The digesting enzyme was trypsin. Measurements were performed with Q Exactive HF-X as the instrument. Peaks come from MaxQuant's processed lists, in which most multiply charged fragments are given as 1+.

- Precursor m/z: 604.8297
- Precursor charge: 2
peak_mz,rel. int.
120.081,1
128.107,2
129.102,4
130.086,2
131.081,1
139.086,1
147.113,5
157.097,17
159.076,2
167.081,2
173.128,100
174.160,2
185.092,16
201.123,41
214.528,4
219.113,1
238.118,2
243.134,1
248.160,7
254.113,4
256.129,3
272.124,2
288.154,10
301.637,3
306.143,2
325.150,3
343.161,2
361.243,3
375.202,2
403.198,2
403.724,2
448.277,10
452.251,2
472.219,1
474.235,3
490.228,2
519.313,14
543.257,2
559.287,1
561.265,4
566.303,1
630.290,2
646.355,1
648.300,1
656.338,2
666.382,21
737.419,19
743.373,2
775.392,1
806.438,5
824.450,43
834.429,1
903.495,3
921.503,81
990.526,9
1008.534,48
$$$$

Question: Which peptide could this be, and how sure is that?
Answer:
1. SISPSAFASLTK (almost certain)

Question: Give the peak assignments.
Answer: 120.081 = immonium F; 129.102 = y1-18; 130.086 = y1-17; 131.081 = int(SA-28); 147.113 = y1; 157.097 = int(SP-28); 159.076 = int(SA); 167.081 = int(SP-18); 173.128 = a2; 185.092 = int(SP); 201.123 = b2; 219.113 = int(AF); 238.118 = int(PSA-18); 248.160 = y2; 254.113 = int(SPS-18); 256.129 = int(PSA); 272.124 = int(SPS); 288.154 = b3; 306.143 = int(SAF); 343.161 = int(SPSA); 361.243 = y3; 403.198 = int(PSAF); 403.724 = y8-18^2; 448.277 = y4; 452.251 = y9-18^2; 474.235 = int(PSAFA); 519.313 = y5; 561.265 = int(PSAFAS); 666.382 = y6; 737.419 = y7; 743.373 = b8-18; 806.438 = y8-18; 824.450 = y8; 903.495 = y9-18; 921.503 = y9; 990.526 = y10-18; 1008.534 = y10

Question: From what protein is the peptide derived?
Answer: Decorin (dcn.L, Q66J59), residues 124 to 135 (not unique: other genes encoding it, 1).